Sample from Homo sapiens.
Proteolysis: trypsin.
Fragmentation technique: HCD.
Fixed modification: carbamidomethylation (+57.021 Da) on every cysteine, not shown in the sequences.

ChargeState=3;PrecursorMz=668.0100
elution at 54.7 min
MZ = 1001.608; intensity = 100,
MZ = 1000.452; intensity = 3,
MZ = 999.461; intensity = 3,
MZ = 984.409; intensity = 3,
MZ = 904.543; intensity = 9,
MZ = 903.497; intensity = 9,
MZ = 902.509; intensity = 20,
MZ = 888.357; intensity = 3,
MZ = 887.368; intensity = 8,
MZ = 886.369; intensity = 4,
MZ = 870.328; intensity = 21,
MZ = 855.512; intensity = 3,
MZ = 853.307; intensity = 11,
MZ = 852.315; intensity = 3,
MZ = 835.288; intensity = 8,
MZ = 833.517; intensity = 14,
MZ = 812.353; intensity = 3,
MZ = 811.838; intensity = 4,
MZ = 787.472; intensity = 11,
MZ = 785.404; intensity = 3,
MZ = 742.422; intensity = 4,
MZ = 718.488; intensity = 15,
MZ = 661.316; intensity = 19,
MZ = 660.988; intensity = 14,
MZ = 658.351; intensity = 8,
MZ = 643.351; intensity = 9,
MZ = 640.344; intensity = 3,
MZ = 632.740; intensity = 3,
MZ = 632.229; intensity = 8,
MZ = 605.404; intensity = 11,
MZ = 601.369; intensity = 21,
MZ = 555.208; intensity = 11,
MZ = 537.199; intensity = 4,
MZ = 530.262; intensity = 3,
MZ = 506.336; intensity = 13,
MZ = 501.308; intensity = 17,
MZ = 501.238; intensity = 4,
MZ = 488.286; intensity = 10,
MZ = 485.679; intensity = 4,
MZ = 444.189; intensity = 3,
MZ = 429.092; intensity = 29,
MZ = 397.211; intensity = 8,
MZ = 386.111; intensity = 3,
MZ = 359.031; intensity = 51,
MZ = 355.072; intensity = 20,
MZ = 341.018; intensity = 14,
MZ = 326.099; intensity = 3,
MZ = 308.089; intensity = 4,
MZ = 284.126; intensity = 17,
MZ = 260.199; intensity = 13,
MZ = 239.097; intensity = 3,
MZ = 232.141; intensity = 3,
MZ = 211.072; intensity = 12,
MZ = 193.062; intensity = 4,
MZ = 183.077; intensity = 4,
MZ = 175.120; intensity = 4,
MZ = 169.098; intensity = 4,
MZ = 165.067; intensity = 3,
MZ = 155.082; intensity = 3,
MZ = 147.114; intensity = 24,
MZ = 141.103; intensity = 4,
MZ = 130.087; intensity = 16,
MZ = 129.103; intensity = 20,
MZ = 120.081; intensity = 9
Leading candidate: [Acetyl]-EGDQTSNNIPADIVFVLK
Conf.: highly likely, 90%
Not ruled out: none
Monoisotopic mass: 2001.0055 Da; Backbone bonds with an ion: 7 of 17; Source protein: DnaJ homolog subfamily B member 1 (DNAJB1, P25685); Residues: 223-240; Protein's organism: Homo sapiens; Precursor neutral mass: 2001.008 Da; Residues the ladder does not order: E1-I9, P10-A11, F15-V16
Peaks accounted for:
147.114 → y1
260.199 → y2
506.336 → y4
605.404 → y5
718.488 → y6
833.517 → y7
1001.608 → y9
501.308 → y9^2
129.103 → y1-H2O
130.087 → y1-NH3
211.072 → b2-H2O
326.099 → b3-H2O
555.208 → b5-H2O
870.328 → b8-H2O
141.103 → internal-PA-CO
169.098 → internal-PA
284.126 → internal-PAD
397.211 → internal-IPAD
643.351 → internal-PADIVF
120.081 → F immonium